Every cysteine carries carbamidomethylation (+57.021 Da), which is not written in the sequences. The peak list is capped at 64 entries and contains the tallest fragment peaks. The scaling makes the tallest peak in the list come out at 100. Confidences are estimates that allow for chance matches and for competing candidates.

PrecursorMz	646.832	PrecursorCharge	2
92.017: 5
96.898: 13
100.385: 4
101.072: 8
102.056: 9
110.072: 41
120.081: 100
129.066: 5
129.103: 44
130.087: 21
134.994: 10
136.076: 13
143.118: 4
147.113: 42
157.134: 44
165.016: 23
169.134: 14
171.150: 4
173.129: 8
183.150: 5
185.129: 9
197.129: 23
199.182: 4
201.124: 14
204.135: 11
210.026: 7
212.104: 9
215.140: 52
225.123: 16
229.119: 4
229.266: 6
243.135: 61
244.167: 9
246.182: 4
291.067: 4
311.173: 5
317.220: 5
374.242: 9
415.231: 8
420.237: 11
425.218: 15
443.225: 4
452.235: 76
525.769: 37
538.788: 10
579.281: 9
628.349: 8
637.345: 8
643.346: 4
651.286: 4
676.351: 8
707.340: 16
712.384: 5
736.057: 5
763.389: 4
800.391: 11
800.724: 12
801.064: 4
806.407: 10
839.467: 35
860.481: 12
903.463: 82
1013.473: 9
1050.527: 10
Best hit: ELFPVQM[Oxidation]EGVK
Certainty: 99%
PTMs: oxidation on M7
Calculated monoisotopic mass: 1291.6482 Da
Intensity explained: 63%
Cleavages seen: 7 of 10
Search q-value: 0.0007
Source protein: Mitochondrial import receptor subunit TOM40 homolog (Tomm40, Q9QYA2)
Species: Mus musculus
Neutral mass: 1291.649 Da
Annotated peaks:
- Imm-F, 120.081
- y8, 903.463
- y8(2+), 452.235
- b2, 243.135
- a2, 215.140
- y1-H2O, 129.103
- y1, 147.113
- y9(2+), 525.769
- y8-CH4SO, 839.467
- internal PV, 197.129
- y1-NH3, 130.087
- b2-H2O, 225.123
- y6, 707.340
- internal PV-CO, 169.134
- y8-CH4SO(2+), 420.237
- y7, 806.407
- y9, 1050.527
- a1, 102.056
- y5, 579.281
- Imm-Q, 101.072
- y2, 246.182
- y6-CH4SO, 643.346

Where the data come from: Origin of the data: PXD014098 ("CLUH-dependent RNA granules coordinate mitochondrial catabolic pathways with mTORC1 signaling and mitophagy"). Sample origin: Mus musculus. Sample conditions: material: primary hepatocytes; genotype: liver-specific Cluh knockout. The peptides result from digestion with trypsin. Instrument = Q Exactive; fragmentation = HCD.